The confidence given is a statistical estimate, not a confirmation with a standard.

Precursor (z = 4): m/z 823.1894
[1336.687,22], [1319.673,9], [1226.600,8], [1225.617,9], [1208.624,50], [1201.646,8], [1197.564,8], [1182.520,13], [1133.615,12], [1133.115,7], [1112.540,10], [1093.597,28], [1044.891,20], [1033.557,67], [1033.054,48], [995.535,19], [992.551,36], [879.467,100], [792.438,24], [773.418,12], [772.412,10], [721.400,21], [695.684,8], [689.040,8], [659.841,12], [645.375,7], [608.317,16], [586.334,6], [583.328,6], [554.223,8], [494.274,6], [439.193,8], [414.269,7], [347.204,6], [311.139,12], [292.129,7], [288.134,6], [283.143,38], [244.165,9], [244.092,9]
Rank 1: GTFGGNIIQHSIPAVELRQPFFPTHMGPIK
Assignment confidence: weak, 60%
Other candidates: anything else (weak, 40%)
Fragment assignments: {"b3-H2O": 288.134, "y4": 414.269, "y18+++": 689.040, "y27+++": 995.535, "y18++": 1033.054, "y18++ M+1": 1033.557, "b11": 1112.540, "y20++": 1133.115, "y20++ M+1": 1133.615, "y21++": 1201.646, "b12-NH3": 1208.624, "b12": 1225.617}
Probably mixed in: FYQDTISALNFTAR (2+, m/z 823.91): b2 311.139, y3 347.204, y4 494.274, b4 554.223, y5 608.317, y6 721.400, y7 792.438, y8 879.467, y9 992.551, y10 1093.597, y12 1336.687

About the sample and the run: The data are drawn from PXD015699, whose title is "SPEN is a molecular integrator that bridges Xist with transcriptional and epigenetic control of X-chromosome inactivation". Species: Mus musculus. Sample details: material: nuclear extract; extract: GFP-trap immunoprecipitate. Proteolysis: trypsin. Which instrument and fragmentation? Q Exactive HF-X and HCD.